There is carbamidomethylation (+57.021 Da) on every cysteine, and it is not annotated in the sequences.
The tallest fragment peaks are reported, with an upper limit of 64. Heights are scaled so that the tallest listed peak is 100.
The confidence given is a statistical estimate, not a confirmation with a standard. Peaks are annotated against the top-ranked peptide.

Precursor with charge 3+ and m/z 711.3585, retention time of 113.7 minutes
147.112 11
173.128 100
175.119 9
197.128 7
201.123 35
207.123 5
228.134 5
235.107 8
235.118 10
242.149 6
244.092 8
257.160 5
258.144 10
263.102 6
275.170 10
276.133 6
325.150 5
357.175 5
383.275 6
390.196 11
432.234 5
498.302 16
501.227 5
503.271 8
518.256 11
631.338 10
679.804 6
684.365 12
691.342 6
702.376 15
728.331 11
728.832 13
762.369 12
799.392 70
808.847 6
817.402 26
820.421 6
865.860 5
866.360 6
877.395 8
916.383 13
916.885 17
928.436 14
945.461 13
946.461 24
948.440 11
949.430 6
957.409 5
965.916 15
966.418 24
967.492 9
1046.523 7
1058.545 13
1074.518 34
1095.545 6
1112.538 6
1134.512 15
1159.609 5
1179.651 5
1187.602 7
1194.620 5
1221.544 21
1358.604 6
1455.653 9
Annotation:
* 147.11 = y1+ +K
* 275.17 = y2+ +Q
* 390.20 = y3+ +D
* 518.26 = y4+ +Q
* 631.34 = y5+ +L
* 702.38 = y6+ +A
* 817.40 = y7+ +D
* 945.46 = y8+ +Q
* 1058.55 = y9+ +L
* 383.28 = b3+ +RLL
* 498.30 = b4+ +D
* 684.37 = b6+ +GE
* 799.39 = b7+ +D
* 946.46 = b8+ +F
* 1074.52 = b9+ +Q
* 1187.60 = b10+ +L
* 257.16 = y2-H2O+
* 258.14 = y2-NH3+
* 501.23 = y4-NH3+
* 1046.52 = a9+
* 1159.61 = a10+
* 357.18 = internal LQD
Proposed sequence: RLLDGEDFQLQDALQDQK
Estimated probability: 99%
Runners-up: none close
Calculated mass: 2131.0546 Da
Explained intensity: 40%
Organism: Sparus aurata
Observed mass: 2131.054 Da
Another precursor seems to contribute: SIVTDCPHSWADCVAWAR/3 at m/z 710.99, with y1+ 175.12, b2+ 201.12, y3+ 432.23, y4+ 503.27, y6+ 762.37, y7+ 877.40, y9+ 1134.51, y10+ 1221.54, y11+ 1358.60, y12+ 1455.65

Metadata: Biological source: Sparus aurata. Sample conditions: material: skin mucus; treatment: hypoxia. Cleavage enzyme: trypsin. Data acquired on Q Exactive.